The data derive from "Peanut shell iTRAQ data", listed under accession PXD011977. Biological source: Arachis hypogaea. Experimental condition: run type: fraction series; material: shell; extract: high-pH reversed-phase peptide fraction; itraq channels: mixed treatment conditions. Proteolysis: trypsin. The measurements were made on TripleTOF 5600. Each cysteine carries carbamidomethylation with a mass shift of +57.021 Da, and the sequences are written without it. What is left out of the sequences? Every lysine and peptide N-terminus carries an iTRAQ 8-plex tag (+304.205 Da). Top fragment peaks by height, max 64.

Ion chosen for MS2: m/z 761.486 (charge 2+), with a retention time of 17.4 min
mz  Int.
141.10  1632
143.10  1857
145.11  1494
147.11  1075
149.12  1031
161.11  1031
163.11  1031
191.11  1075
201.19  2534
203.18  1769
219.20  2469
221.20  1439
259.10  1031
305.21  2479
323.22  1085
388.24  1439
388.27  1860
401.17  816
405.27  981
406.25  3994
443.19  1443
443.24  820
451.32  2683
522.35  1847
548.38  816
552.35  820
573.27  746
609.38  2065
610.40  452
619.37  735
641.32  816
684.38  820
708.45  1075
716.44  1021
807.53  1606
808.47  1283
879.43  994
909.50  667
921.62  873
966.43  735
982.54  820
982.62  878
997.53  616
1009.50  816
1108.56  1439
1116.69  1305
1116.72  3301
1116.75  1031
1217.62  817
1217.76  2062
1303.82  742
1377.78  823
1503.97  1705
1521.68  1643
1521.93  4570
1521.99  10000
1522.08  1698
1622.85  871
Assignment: TPVLVVSAK (99%)
Protein: AB hydrolase-1 domain-containing protein (Ahy_B01g056895, A0A445AZS7)
Organism: Arachis hypogaea
Neutral mass: 1520.957 Da
Identified fragments: tag ion = 305.21, y1 = 451.32, y2 = 522.35, y3 = 609.38, y4 = 708.45, b7-H2O = 982.62, y8 = 1116.72